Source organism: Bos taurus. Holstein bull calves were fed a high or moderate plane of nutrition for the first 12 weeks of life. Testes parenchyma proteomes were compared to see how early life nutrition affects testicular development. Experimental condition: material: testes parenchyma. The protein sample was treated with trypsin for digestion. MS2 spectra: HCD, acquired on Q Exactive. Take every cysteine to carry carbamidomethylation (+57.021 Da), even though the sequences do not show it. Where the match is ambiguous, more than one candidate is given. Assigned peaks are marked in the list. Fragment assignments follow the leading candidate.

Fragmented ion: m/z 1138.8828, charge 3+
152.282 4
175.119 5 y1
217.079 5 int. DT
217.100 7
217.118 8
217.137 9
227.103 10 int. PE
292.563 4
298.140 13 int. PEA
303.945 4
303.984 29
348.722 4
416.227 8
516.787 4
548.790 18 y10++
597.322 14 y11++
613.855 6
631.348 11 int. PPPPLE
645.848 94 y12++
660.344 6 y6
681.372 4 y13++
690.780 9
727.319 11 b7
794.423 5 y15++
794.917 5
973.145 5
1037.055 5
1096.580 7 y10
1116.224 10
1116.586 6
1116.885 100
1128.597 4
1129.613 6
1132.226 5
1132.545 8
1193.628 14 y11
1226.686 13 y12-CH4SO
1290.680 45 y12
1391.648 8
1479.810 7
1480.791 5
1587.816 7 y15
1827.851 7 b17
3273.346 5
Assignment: SAENPEVTAQQEVDTDLPEAPPPPLEPAVM(ox)AR
Probability: 0.90
Also possible: n/a
Modified residues: oxidation on M30 | Calculated mass: 3413.6297 Da | Precursor mass error: -0.9 ppm | Matched intensity: 51% | Bond coverage: 8 of 31 | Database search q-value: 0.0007 | Protein match: Cell cycle and apoptosis regulator 2 (CCAR2, A0AAA9T525) | Protein positions: 480-511 | Organism: Bos taurus | Order not fixed by the main ion series: S1-V7, T8-L17, P18-E19, P23-E26, P27-A31